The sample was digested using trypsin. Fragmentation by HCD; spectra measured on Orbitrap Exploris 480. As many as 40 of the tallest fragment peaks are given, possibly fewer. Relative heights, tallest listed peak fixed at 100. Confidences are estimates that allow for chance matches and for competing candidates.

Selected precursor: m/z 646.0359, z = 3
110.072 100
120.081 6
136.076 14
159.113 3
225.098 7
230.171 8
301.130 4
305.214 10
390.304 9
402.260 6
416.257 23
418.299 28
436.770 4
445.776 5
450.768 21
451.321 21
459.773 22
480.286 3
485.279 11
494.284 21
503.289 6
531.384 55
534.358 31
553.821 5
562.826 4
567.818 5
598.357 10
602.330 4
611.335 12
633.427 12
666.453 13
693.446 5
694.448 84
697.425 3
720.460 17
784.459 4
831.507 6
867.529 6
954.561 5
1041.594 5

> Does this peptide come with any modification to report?
Yes, specifically a TMTpro tag on the N-terminus, oxidation on M10 and a TMTpro tag on K11.

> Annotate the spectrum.
110.072 is imm H, 120.081 is imm F, 136.076 is imm Y, 225.098 is HS internal, 301.130 is YH internal, 305.214 is tag ion, 390.304 is a1+, 416.257 is b4++, 418.299 is b1+, 450.768 is b5-H2O++, 451.321 is y1+, 459.773 is b5++, 494.284 is b6-H2O++, 503.289 is b6++, 531.384 is b2+, 534.358 is y2-CH4SO+, 567.818 is b7-H2O++, 598.357 is y2+, 611.335 is b8-H2O++, 633.427 is y3-CH4SO+, 666.453 is a3+, 694.448 is b3+, 697.425 is y3+, 720.460 is y4-CH4SO+, 784.459 is y4+, 831.507 is b4+, 867.529 is y5-CH4SO+, 954.561 is y6-CH4SO+, 1041.594 is y7-CH4SO+

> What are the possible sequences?
- (+304.21)-ILYHSSFSVM(+15.99)K(+304.21) (0.99)